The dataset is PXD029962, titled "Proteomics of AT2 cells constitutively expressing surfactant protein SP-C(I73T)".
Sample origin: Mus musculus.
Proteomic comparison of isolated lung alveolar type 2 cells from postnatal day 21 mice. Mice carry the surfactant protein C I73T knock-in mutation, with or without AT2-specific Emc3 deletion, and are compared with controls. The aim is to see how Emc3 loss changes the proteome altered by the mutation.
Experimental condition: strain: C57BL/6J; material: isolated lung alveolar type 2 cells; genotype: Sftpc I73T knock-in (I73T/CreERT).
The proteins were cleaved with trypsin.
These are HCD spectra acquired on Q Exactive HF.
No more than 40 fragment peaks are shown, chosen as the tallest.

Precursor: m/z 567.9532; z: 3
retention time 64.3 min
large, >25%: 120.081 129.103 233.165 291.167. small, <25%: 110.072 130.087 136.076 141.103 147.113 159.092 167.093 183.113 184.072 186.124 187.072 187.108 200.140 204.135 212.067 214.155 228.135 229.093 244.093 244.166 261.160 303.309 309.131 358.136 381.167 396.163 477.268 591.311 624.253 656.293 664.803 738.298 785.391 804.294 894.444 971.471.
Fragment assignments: 110.072: immonium H; 120.081: immonium F; 129.103: y1-H2O; 130.087: y1-NH3; 147.113: y1; 159.092: immonium W; 186.124: y2-H2O; 187.108: y2-NH3; 200.140: int(IN-CO); 204.135: y2; 228.135: int(IN); 229.093: int(NN); 233.165: a2; 244.093: int(NE); 261.160: b2; 291.167: y3; 309.131: int(H[+57.0215]N); 358.136: int(NNE); 381.167: int(WH[+57.0215]); 396.163: int(H[+57.0215]NS); 477.268: y5; 591.311: y6; 624.253: int(NEWH[+57.0215]); 656.293: y11-NH3 2+; 664.803: y11 2+; 785.391: y7; 971.471: y8
Suggested sequence: IFINNEWH[+57.0215]NSVSGK (high)
Modifications: carbamidomethylation on H8
Calculated monoisotopic mass: 1700.8271 Da
Precursor error: +6.3 ppm
Observed mass: 1700.838 Da